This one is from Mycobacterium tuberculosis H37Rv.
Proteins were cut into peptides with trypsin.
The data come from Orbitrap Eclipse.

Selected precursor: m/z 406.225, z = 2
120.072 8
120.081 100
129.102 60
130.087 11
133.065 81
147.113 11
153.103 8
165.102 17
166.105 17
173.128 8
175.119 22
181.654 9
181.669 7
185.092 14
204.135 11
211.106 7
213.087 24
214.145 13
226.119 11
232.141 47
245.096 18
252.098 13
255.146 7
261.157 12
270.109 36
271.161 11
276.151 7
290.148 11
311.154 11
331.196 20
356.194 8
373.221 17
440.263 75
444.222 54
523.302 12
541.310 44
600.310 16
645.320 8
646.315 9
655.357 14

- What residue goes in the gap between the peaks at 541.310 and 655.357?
  Observed 114.047, residue mass 114.043, matched to asparagine (N).

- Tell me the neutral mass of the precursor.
  810.435 Da, which is the difference m/z − 1.00728 multiplied by 2.

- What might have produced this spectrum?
    GVNPAPTR (prob. 0.95)

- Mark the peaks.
  * 129.10 = a2
* 175.12 = y1
* 271.16 = y5^2+
* 356.19 = y3-NH3
* 373.22 = y3
* 523.30 = y5-H2O
* 541.31 = y5
* 655.36 = y6

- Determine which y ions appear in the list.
  y1, y3, y5 and y6.

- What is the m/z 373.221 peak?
  m/z 373.221 corresponds to y3, i.e. the last 3 residues (PTR), charge 1+.

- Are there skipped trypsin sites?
  No missed sites.